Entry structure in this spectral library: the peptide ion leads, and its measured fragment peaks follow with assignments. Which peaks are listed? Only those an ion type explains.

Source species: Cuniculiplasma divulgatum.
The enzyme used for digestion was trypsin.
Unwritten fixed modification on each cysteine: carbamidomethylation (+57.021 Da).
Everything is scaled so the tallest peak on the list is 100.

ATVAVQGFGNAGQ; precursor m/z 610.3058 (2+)
173.089=7.3 [b2]
204.095=11.3 [y2]
254.148=25.6 [b3-H2O]
272.158=11.8 [b3]
343.195=32.5 [b4]
442.264=27.2 [b5]
446.198=16.2 [y5]
570.326=15.9 [b6]
601.801=10.9 [precursor-NH3++]
650.295=18.4 [y7]
778.350=33.1 [y8]
1219.608=100.0 [precursor]
Assignment confidence: 99%

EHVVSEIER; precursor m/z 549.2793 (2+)
239.113=2.2 [a2]
249.098=6.6 [b2-H2O]
267.107=12.1 [b2]
366.174=5.4 [b3]
484.763=17.4 [y8++]
633.322=14.3 [y5]
732.391=17.4 [y6]
831.460=11.5 [y7]
1097.560=100.0 [precursor]
Assignment confidence: 99%